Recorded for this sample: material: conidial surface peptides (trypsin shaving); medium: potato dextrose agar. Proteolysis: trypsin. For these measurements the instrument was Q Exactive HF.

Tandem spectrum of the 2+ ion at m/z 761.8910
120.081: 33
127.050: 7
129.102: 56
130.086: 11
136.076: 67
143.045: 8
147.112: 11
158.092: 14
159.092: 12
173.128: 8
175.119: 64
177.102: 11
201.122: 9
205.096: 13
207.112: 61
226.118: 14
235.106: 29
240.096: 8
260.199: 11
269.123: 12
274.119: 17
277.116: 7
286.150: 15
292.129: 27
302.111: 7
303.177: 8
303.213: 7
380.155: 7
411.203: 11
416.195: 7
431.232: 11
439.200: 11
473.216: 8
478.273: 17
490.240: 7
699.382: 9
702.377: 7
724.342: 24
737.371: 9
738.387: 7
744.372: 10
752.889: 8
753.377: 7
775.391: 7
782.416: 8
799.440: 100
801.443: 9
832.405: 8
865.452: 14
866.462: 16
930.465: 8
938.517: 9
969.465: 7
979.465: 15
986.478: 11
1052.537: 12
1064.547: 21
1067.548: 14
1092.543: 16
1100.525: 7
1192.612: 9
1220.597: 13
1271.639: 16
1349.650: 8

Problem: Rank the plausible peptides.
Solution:
1. AYGFERPSAIQQR 99%

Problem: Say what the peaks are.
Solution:
  120.081 imm. F
  136.076 imm. Y
  158.092 y1-NH3
  175.119 y1
  177.102 int. GF-CO
  205.096 int. GF
  207.112 a2
  235.106 b2
  274.119 b3-H2O
  277.116 int. FE
  286.150 y2-NH3
  292.129 b3
  303.177 y2
  411.203 b7++
  431.232 y3
  439.200 b4
  478.273 y8++
  490.240 b9++
  702.377 y6
  724.342 b6
  752.889 precursor-H2O++
  753.377 precursor-NH3++
  782.416 y7-NH3
  799.440 y7
  938.517 y8-NH3
  979.465 b9
  1064.547 a10
  1067.548 y9-NH3
  1092.543 b10
  1192.612 a11
  1220.597 b11
  1271.639 y11-NH3

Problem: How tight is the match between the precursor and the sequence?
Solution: m/z calculated: 761.8917. Resulting error: -0.9 ppm.

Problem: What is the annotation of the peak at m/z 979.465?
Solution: What appears at m/z 979.465 is b9, namely the first 9 residues (AYGFERPSA), charge 1+.